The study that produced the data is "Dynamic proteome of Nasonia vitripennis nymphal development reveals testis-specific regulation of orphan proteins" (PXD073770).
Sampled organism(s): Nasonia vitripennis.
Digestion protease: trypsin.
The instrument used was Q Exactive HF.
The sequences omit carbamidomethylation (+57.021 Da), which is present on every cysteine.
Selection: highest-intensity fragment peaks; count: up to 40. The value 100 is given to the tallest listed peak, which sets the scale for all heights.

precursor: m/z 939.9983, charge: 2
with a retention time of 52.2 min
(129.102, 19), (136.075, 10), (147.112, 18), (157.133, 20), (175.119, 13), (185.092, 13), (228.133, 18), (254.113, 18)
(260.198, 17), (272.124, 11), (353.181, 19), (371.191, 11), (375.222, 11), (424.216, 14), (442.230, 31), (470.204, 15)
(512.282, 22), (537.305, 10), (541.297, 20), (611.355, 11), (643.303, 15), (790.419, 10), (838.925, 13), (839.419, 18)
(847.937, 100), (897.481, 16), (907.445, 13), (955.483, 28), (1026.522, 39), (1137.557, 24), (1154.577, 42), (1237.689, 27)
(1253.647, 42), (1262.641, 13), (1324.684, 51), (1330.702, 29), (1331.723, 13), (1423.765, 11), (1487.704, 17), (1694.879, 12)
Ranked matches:
1. AIPSSVAVQATQDVHDIK - 99%
Elemental formula: C81H135N23O28; Calculated mass: 1877.9847 Da; Intensity explained: 74%; Bonds covered: 12 of 17; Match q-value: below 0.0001; Protein: Nodal modulator 1 (100118729, A0A7M7H8G7)
Fragment ions:
  147.11 y1+
  260.20 y2+
  375.22 y3+
  512.28 y4+
  611.36 y5+
  955.48 y8+
  1026.52 y9+
  1154.58 y10+
  1253.65 y11+
  1324.68 y12+
  1423.77 y13+
  1694.88 y16+
  847.94 y16++
  129.10 y1-H2O+
  1137.56 y10-NH3+
  838.93 y16-H2O++
  839.42 y16-NH3++
  537.31 b6-H2O+
  157.13 a2+
  185.09 internal-PS
  228.13 internal-VQ
  254.11 internal-PSS-H2O
  272.12 internal-PSS
  371.19 internal-PSSV
  442.23 internal-PSSVA
  541.30 internal-PSSVAV